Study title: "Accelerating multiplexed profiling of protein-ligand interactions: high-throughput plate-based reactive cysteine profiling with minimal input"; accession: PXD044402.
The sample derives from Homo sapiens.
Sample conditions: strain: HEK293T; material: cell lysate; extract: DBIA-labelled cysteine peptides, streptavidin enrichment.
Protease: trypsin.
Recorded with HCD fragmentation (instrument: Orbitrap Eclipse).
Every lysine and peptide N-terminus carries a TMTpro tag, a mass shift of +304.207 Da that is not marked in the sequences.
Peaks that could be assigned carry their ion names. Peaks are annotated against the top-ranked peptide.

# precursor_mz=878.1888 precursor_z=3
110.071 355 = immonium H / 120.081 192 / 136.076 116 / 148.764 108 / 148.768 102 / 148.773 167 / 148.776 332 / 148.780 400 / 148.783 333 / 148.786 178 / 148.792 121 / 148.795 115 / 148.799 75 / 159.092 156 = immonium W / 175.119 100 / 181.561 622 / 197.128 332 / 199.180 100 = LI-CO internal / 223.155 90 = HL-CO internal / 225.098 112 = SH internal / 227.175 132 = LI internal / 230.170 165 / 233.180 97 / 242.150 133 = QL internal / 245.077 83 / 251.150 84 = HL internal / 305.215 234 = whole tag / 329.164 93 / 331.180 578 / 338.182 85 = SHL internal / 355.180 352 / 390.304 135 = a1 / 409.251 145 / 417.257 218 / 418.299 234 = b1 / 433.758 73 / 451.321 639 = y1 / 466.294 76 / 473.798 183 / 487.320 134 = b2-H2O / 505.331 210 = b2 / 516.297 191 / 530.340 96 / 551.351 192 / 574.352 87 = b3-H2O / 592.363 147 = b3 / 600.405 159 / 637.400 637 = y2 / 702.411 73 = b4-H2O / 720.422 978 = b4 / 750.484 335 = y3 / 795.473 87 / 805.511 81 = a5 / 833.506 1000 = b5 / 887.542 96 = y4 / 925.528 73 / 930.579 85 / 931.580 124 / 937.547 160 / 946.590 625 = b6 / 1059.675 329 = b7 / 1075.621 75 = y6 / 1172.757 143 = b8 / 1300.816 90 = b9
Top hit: LSSQLILLQAWTSHLWK
Confidence: almost certain
PTMs: only the fixed ones
Monoisotopic mass: 2631.5398 Da
Mass error: +1.8 ppm
Cleavages seen: 14 of 16
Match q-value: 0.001
Protein's organism: Homo sapiens
Residues whose order the peaks leave open: A10-W11, T12-S13